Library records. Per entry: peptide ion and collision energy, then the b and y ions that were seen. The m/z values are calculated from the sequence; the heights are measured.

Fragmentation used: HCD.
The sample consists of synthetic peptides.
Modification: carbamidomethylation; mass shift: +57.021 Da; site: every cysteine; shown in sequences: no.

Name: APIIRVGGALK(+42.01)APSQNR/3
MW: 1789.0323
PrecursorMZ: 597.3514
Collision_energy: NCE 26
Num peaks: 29
169.0972 7 b2
282.1812 2 b3
301.1562 31 y5 2+
336.6748 12 y6 2+
382.7425 2 b8 2+
417.2205 2 y3
418.2610 4 b9 2+
421.7276 5 y7 2+
474.8031 2 b10 2+
478.2696 3 y8 2+
504.2525 6 y4
551.3664 3 b5
559.8558 38 b11 2+
595.3744 10 b12 2+
601.3052 100 y5
650.4348 2 b6
672.3423 48 y6
698.3944 5 y13 2+
707.4563 1 b7
754.9364 16 y14 2+
764.4777 4 b8
811.4785 28 y15 2+
835.5148 14 b9
842.4479 15 y7
860.0048 6 y16 2+
948.5989 14 b10
955.5320 1 y8
1118.7045 8 b11
1189.7416 11 b12

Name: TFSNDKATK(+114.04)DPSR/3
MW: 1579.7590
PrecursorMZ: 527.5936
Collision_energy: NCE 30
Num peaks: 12
175.1190 2 y1
249.1234 13 b2
359.2037 30 y3
474.2307 7 y4
508.7778 6 y8 2+
566.2913 6 y9 2+
623.3127 9 y10 2+
666.8287 100 y11 2+
716.3686 4 y5
740.3630 12 y12 2+
817.4163 8 y6
888.4534 11 y7

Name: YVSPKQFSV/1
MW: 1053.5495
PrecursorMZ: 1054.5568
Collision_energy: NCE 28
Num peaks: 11
263.1390 3 b2
350.1711 4 b3
480.2453 4 y4
575.3188 9 b5
608.3402 10 y5
703.3774 42 b6
705.3930 100 y6
792.4250 47 y7
850.4457 40 b7
891.4935 3 y8
937.4778 15 b8

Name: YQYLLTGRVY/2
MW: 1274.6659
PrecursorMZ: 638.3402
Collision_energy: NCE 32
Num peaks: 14
182.0812 13 y1
281.1496 3 y2
292.1292 89 b2
437.2507 2 y3
455.1925 26 b3
494.2722 18 y4
498.2691 2 b8 2+
547.8033 10 b9 2+
568.2766 4 b4
595.3198 44 y5
821.4880 44 y7
984.5513 100 y8
995.5309 2 b8
1112.6099 3 y9

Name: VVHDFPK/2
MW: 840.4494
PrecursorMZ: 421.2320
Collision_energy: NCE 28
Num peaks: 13
147.1128 7 y1
199.1441 14 b2
244.1656 12 y2
322.1635 100 y5 2+
336.2030 7 b3
371.6978 37 y6 2+
391.2340 17 y3
451.2299 8 b4
506.2609 14 y4
598.2984 11 b5
643.3198 66 y5
695.3511 2 b6
742.3882 13 y6

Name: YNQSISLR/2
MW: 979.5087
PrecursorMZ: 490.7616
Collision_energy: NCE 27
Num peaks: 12
175.1190 12 y1
278.1135 43 b2
288.2030 7 y2
352.2085 6 y6 2+
375.2350 51 y3
406.1721 11 b3
409.2299 9 y7 2+
488.3191 38 y4
493.2041 4 b4
575.3511 86 y5
703.4097 100 y6
817.4526 33 y7

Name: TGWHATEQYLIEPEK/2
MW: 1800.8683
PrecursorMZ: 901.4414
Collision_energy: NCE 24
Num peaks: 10
373.2082 100 y3
482.2146 40 b4
502.2508 40 y4
553.2518 40 b5
729.3672 80 y12 2+
822.4069 20 y13 2+
1249.6311 40 y10
1300.6321 40 b11
1320.6682 40 y11
1429.6747 40 b12

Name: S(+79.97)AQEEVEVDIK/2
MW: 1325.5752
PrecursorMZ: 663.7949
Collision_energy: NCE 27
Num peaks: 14
147.1128 15 y1
260.1969 43 y2
367.1013 8 b3
375.2238 19 y3
474.2922 13 y4
496.1439 4 b4
544.7772 10 y9 2+
603.3348 31 y5
625.1865 2 b5
702.4033 33 y6
831.4458 41 y7
960.4884 100 y8
1088.5470 6 y9
1159.5841 3 y10

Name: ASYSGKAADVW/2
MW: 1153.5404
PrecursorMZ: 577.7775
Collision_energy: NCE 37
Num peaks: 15
159.0764 18 b2
205.0972 100 y1
304.1656 10 y2
322.1397 4 b3
409.1718 7 b4
466.1932 2 b5
594.2882 14 b6
665.3253 21 b7
689.3617 3 y6
736.3624 13 b8
746.3832 14 y7
833.4152 22 y8
851.3893 44 b9
950.4578 7 b10
996.4785 4 y9

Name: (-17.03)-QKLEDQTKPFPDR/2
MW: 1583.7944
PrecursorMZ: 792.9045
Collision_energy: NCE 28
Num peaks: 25
175.1190 28 y1
240.1343 7 b2
290.1459 2 y2
353.2183 7 b3
387.1987 25 y3
482.2609 11 b4
494.7642 2 y8 2+
534.2671 6 y4
552.2776 6 y9 2+
597.2878 23 b5
616.7990 10 y10 2+
631.3198 100 y5
673.3409 16 y11 2+
725.3464 6 b6
759.4148 19 y6
826.3941 7 b7
860.4625 18 y7
954.4891 30 b8
988.5211 22 y8
1051.5419 2 b9
1103.5480 16 y9
1198.6102 10 b10
1232.5906 5 y10
1345.6747 2 y11
1410.6899 12 b12

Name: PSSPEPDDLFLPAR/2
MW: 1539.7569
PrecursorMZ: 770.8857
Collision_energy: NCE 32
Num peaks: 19
175.1190 7 y1
185.0921 19 b2
272.1241 14 b3
343.2088 29 y3
369.1768 1 b4
456.2929 10 y4
498.2195 8 b5
522.2797 18 y9 2+
603.3613 15 y5
635.3273 9 y11 2+
678.8433 7 y12 2+
716.4454 23 y6
831.4723 20 y7
946.4993 7 y8
1043.5520 100 y9
1172.5946 11 y10
1269.6473 48 y11
1356.6794 12 y12
1443.7114 14 y13